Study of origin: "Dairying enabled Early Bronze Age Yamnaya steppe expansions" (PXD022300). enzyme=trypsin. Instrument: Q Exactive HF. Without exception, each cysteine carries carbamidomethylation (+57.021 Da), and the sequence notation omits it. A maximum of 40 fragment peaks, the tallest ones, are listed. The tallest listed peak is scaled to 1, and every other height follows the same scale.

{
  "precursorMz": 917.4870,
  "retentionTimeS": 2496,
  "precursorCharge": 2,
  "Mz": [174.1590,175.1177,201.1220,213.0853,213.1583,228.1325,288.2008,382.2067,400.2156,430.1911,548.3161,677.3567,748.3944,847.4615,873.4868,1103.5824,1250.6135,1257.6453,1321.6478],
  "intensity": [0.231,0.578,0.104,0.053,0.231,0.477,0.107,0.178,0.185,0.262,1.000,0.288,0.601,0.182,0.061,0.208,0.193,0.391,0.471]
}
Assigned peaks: {"y1": 175.12, "y2": 288.20, "y4": 548.32, "y5": 677.36, "y6": 748.39, "y7": 847.46, "y9": 1103.58, "y10": 1250.61, "y11": 1321.65, "b2": 228.13, "b4": 400.22, "y11-CH4SO": 1257.65, "b4-H2O": 382.21}
Assignment: VQTAIAM[+15.9949]QQVAEPYIR [90%]
Modifications: oxidation on M7
Molecular formula: C80H132N22O25S
Theoretical neutral mass: 1832.9455 Da
Mass error: +7.6 ppm
Explained intensity: 84%
Cleavages seen: 11 of 15